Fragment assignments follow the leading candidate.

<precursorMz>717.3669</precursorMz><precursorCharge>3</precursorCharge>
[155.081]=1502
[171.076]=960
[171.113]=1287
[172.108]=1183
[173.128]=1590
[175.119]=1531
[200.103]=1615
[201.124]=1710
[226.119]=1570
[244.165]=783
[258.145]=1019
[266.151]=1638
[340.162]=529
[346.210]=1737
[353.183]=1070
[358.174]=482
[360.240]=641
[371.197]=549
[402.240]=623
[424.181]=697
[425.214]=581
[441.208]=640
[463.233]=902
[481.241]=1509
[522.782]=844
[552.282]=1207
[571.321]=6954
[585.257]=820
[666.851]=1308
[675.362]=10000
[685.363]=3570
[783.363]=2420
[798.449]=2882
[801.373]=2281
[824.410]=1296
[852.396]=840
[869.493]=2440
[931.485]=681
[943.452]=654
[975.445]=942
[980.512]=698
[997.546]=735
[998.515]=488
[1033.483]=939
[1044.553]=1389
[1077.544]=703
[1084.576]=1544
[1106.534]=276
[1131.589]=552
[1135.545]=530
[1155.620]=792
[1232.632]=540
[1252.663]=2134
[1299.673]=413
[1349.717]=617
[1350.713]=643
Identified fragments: y3 +AQK at 346.210, y5 +PQ at 571.321, y6 +N at 685.363, y7 +L at 798.449, y8 +A at 869.493, y9 +Q at 997.546, y10 +S at 1084.576, y11 +A at 1155.620, y12 +P at 1252.663, y13 +P at 1349.717, y13++ at 675.362, b2 +QA at 200.103, b4 +AS at 358.174, b9 at 801.373, y2-NH3 at 258.145, y9-NH3 at 980.512, y13-NH3++ at 666.851, y19-H2O++ at 931.485, b4-H2O at 340.162, b5-H2O at 441.208, b7-H2O at 585.257, b9-H2O at 783.363, b13-H2O at 1135.545, a2 at 172.108, internal GP at 155.081, internal PQ at 226.119, internal PPA at 266.151, internal GPTP at 353.183, internal PQAQ at 425.214, internal PPASQ at 481.241, internal PPASQA at 552.282, y13 M+1 at 1350.713
Best candidate: QAASTSGPTPPASQALNPQAQK (confidence 99%)
Modified residues: none
Calculated monoisotopic mass: 2149.0764 Da
Error: +1.2 ppm
Share of listed intensity explained: 73%
Cleavages seen: 12 of 21
Observed mass: 2149.079 Da

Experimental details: The material is from Mus musculus. Sample details: material: nuclear extract; extract: GFP-trap immunoprecipitate. The peptides come from proteins digested with trypsin. The peptide ions were fragmented by HCD; the mass spectrometer was Q Exactive HF-X.